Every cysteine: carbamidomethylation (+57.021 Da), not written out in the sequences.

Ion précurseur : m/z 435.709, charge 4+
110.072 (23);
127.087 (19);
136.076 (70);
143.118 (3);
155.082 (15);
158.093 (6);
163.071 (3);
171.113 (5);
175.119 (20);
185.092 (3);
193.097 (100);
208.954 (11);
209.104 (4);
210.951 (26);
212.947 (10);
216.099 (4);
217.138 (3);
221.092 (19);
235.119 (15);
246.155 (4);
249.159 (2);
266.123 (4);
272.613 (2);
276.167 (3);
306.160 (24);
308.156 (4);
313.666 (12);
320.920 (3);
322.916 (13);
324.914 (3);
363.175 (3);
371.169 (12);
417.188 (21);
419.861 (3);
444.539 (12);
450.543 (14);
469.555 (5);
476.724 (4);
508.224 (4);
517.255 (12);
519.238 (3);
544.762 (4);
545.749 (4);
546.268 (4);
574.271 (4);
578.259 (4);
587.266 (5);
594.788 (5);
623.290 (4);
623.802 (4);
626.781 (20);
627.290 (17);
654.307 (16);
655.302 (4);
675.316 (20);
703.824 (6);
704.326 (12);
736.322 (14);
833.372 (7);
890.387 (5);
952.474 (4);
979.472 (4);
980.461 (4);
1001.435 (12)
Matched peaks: 110.07 -> imm(H) | 127.09 -> int. GP-CO | 136.08 -> imm(Y) | 143.12 -> int. LG-CO | 155.08 -> int. GP | 163.07 -> y2 | 171.11 -> int. LG | 193.10 -> a2 | 209.10 -> int. HA | 216.10 -> y3-H2O | 221.09 -> b2 | 235.12 -> int. PH | 266.12 -> int. HQ | 363.18 -> int. PHQ | 371.17 -> y4 | 417.19 -> y8^2+ | 450.54 -> y13^3+ | 469.56 -> y14^3+ | 508.22 -> y5 | 517.26 -> int. PPHQG | 578.26 -> y11^2+ | 626.78 -> y12^2+ | 675.32 -> y13^2+ | 703.82 -> y14^2+ | 736.32 -> y7 | 833.37 -> y8 | 890.39 -> y9 | 1001.44 -> y10-NH3
Suggested sequence: GYLGPPHQGPPMHHASG
P(correct): 99%
Modifications: none | Bond coverage: 11 of 16 | Protein's organism: Homo sapiens

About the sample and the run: This sample is of Homo sapiens origin. The spectra were recorded with HCD fragmentation.